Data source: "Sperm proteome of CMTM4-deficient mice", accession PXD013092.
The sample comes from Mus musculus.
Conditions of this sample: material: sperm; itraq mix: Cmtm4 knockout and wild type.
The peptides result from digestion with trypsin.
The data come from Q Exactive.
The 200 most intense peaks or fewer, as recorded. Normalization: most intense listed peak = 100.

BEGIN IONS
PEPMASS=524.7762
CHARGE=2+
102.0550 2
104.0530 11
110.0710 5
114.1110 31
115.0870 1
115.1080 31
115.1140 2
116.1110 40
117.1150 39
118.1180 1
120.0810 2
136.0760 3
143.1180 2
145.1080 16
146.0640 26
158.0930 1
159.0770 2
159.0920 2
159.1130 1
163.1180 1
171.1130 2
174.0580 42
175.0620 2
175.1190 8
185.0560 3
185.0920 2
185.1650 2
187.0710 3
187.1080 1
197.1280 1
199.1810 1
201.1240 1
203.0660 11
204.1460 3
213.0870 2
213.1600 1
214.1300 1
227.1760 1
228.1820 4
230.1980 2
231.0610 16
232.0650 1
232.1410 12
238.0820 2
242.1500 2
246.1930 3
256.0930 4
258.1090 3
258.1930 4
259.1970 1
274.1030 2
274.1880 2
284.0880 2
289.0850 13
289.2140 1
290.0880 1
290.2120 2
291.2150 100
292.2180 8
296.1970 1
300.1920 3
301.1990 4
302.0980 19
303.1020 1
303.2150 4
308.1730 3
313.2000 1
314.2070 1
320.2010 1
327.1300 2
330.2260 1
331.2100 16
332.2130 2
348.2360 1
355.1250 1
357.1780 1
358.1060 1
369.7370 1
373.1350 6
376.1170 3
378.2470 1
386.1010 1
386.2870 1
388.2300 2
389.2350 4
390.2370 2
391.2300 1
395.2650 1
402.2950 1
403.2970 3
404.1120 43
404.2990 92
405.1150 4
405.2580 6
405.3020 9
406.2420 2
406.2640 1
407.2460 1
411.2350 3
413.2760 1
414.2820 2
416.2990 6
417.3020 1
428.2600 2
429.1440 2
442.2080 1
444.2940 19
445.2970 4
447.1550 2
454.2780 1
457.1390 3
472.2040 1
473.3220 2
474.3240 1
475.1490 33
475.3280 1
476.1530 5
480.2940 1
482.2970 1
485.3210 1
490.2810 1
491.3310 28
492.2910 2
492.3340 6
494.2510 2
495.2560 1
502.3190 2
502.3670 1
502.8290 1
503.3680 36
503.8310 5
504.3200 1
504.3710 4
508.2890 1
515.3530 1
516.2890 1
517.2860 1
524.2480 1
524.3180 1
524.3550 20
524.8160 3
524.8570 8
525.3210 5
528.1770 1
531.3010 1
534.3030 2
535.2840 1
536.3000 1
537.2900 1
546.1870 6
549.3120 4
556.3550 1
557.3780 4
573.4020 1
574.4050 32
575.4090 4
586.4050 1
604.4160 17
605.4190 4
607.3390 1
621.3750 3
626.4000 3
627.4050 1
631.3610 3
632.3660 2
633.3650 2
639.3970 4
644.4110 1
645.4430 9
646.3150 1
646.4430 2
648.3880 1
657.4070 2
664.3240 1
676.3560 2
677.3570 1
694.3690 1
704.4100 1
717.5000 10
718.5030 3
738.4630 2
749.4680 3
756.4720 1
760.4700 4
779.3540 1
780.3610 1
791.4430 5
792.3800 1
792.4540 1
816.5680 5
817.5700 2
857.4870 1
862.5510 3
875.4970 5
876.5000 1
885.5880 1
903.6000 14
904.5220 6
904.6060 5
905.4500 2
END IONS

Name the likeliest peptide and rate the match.
- [Acetyl]-MDDAAVLK[iTRAQ4plex], 0.99

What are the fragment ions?
- imm. M, 104.0530
- reporter ion, 114.1110
- reporter ion, 115.1080
- reporter ion, 115.1140
- reporter ion, 116.1110
- reporter ion, 117.1150
- reporter ion isotope, 118.1180
- int(AV-CO), 143.1180
- intact tag, 145.1080
- a1, 146.0640
- int(DA-CO), 159.0770
- int(AV), 171.1130
- b1, 174.0580
- b1 isotope, 175.0620
- int(VL-CO), 185.1650
- int(DA), 187.0710
- int(DD-CO), 203.0660
- int(VL), 213.1600
- int(DD), 231.0610
- int(DD) isotope, 232.0650
- int(AAV), 242.1500
- int(DAA), 258.1090
- y1-NH3, 274.1880
- b2, 289.0850
- b2 isotope, 290.0880
- y1, 291.2150
- y1 isotope, 292.2180
- int(DDA), 302.0980
- int(DDA) isotope, 303.1020
- int(DAAV), 357.1780
- int(DDAA), 373.1350
- a3, 376.1170
- b3-H2O, 386.1010
- y2-H2O, 386.2870
- b3, 404.1120
- y2, 404.2990
- b3 isotope, 405.1150
- y2 isotope, 405.3020
- a4, 447.1550
- b4-H2O, 457.1390
- b4, 475.1490
- b4 isotope, 476.1530
- y3, 503.3680
- y3 isotope, 504.3710
- b5-H2O, 528.1770
- b5, 546.1870
- y4-NH3, 557.3780
- y4, 574.4050
- y4 isotope, 575.4090
- y5, 645.4430
- y5 isotope, 646.4430
- y6, 760.4700
- y7-H2O, 857.4870
- y7, 875.4970
- y7 isotope, 876.5000

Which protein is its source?
Testis-specific serine/threonine-protein kinase 1 (Tssk1b, Q61241), residues 1 to 8.

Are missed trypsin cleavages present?
None were missed.